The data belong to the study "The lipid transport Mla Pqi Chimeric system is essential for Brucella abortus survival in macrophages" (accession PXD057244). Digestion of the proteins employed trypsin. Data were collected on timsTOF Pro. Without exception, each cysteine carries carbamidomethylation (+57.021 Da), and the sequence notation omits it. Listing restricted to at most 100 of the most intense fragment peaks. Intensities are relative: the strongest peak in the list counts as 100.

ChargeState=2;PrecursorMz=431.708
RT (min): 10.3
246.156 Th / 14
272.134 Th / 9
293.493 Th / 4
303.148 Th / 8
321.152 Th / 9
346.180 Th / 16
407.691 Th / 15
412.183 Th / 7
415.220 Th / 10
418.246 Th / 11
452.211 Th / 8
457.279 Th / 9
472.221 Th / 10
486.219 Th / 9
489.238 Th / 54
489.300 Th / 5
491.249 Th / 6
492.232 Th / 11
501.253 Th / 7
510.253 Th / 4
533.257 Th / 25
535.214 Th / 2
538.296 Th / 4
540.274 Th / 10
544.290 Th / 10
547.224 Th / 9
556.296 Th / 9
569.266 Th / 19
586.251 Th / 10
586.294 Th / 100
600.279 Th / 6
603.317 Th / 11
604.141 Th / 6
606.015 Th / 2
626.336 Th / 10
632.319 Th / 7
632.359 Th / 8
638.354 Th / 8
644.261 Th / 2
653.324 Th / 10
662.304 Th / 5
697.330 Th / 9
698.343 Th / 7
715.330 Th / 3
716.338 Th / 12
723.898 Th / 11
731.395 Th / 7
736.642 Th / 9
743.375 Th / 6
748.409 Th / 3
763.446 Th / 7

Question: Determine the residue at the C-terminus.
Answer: Arginine [R].

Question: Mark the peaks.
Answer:
y4	489.238
y5 +P	586.294
y6 +E	715.330
y4-NH3	472.221
y5-NH3	569.266
y6-H2O	697.330
a3	346.180
int EPGQ	412.183

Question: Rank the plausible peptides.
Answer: FEPGQER (0.95)

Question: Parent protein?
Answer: Urease subunit beta 1 (ureB1, P0C1D5), residues 71 to 77.

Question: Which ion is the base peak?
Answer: Ion: y5. m/z: 586.294. Corresponds to the last 5 residues (PGQER), charge 1+.